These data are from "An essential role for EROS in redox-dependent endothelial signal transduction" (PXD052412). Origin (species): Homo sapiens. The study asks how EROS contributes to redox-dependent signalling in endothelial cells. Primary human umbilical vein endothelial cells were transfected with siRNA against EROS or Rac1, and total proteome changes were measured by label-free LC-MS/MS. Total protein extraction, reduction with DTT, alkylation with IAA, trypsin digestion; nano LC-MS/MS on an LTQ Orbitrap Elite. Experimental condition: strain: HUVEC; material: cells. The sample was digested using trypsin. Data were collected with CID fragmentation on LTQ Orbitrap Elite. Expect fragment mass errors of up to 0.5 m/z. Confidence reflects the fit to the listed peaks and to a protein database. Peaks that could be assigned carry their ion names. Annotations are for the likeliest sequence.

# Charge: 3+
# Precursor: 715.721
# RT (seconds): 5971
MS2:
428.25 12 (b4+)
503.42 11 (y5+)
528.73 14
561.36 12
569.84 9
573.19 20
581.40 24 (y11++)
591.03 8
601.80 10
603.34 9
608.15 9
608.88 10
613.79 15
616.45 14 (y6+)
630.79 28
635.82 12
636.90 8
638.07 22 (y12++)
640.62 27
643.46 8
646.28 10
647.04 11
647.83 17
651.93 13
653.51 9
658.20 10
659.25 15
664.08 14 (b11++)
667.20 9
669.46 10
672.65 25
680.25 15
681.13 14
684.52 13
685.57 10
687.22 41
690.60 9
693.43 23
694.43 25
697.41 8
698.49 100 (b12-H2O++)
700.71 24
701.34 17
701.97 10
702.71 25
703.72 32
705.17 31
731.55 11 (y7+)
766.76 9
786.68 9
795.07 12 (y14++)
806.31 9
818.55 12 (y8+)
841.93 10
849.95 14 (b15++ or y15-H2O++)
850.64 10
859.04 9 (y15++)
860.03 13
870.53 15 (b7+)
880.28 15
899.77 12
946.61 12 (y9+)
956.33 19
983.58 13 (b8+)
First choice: SNLIQQWLSQQSDLGVISK as its M+1 isotope (90%)
PTMs: none | Cleavages seen: 9 of 18 | Stretches of unproven order: S1-I4, Q6-W7, S9-Q10, G15-K19